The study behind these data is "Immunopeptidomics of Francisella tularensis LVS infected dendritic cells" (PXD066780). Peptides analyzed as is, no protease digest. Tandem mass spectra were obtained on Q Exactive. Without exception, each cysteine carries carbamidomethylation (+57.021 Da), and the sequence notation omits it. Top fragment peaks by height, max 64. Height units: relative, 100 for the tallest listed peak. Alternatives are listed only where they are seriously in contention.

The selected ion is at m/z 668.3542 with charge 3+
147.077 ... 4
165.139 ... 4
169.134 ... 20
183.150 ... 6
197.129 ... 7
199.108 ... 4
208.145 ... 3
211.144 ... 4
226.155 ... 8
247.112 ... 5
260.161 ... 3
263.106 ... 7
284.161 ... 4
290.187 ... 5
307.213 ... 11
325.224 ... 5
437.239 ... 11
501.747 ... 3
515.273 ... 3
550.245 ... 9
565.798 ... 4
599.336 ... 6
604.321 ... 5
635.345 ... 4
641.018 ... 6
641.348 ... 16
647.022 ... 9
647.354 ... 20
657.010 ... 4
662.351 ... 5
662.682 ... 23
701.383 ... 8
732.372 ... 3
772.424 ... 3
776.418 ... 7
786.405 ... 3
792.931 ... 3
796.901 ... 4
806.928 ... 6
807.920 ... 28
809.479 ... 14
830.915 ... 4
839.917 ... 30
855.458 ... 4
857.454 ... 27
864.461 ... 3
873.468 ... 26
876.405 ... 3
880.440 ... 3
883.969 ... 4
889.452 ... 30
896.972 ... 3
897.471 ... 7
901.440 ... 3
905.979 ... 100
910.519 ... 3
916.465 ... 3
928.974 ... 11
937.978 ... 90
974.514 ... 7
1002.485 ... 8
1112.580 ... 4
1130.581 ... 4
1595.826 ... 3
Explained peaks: 263.106 y2 | 550.245 y4 | 776.418 y6 | 873.468 y7 | 437.239 y7^2 | 974.514 y8 | 732.372 y12^2 | 839.917 y14^2 | 889.452 y15^2 | 937.978 y16^2 | 226.155 b2 | 325.224 b3 | 515.273 b9^2 | 1130.581 b10 | 565.798 b10^2 | 792.931 b14^2 | 199.108 y2-64 | 599.336 y5-64 | 910.519 y8-64 | 807.920 y14-64^2 | 830.915 y14-18^2 | 857.454 y15-64^2 | 880.440 y15-18^2 | 905.979 y16-64^2 | 928.974 y16-18^2 | 208.145 b2-18 | 307.213 b3-18 | 1112.580 b10-18 | 647.022 precursor-64^3 | 662.351 precursor-18^3 | 662.682 precursor-17^3 | 169.134 int(PV-28) | 183.150 int(PL-28) | 197.129 int(PV) | 211.144 int(PL) | 284.161 int(PVS) | 647.354 precursor-64^3 13C
Matches:
#1 KPVSQMRMATPLLMRPM[+15.9949] (0.60)
#2 KPVSQMRMATPLLM[+15.9949]RPM (0.40)
The doubt is over which residue is modified.
Precursor neutral mass: 2002.041 Da